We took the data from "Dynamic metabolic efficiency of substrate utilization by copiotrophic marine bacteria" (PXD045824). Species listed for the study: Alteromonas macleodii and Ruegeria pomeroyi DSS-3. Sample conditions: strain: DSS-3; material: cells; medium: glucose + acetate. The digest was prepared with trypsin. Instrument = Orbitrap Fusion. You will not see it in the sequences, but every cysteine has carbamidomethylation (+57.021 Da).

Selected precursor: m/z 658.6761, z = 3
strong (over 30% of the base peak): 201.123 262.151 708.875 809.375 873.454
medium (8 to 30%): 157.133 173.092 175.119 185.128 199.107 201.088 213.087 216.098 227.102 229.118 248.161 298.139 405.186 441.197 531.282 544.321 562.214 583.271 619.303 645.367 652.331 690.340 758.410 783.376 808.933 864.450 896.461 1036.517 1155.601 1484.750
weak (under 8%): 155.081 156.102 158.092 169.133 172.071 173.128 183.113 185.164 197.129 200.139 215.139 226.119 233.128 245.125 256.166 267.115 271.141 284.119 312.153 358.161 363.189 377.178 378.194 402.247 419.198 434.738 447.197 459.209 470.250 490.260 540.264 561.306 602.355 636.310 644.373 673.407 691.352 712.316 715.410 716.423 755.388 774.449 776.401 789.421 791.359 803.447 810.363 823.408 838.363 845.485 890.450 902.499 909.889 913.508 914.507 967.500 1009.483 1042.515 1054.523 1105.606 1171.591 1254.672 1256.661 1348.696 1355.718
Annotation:
175.12,y1+ +R
262.15,y2+ +S
377.18,y3+ +D
490.26,y4+ +I
619.30,y5+ +E
690.34,y6+ +A
652.33,y11++
708.88,y12++ +L
758.41,y13++ +V
808.93,y14++ +T
873.45,y15++ +E
229.12,b2+ +DI
358.16,b3+ +E
459.21,b4+ +T
1171.59,b10+
1355.72,b12+ +IA
1484.75,b13+ +E
158.09,y1-NH3+
245.13,y2-NH3+
864.45,y15-H2O++
441.20,b4-H2O+
540.26,b5-H2O+
201.12,a2+
157.13,internal IA-CO
173.09,internal AE-CO
185.13,internal IA
197.13,internal LT-H2O
201.09,internal AE
215.14,internal LT
Possible sequences:
#1 DIETVLTRDQIAEIDSR [very strong, 99%]
Formula: C82H140N24O32
Intensity explained: 51%
Bond coverage: 12 of 16
Species: Ruegeria pomeroyi
Likely co-fragmented peptide: AAQIHDFIASLPEGYDTK, charge 3, m/z 659.33; its peaks: y2+ 248.16, b3+ 271.14, y3+ 363.19, y5+ 583.27, b6+ 636.31, y6+ 712.32, b7+ 783.38, b8+ 896.46, b9+ 967.50, y9+ 1009.48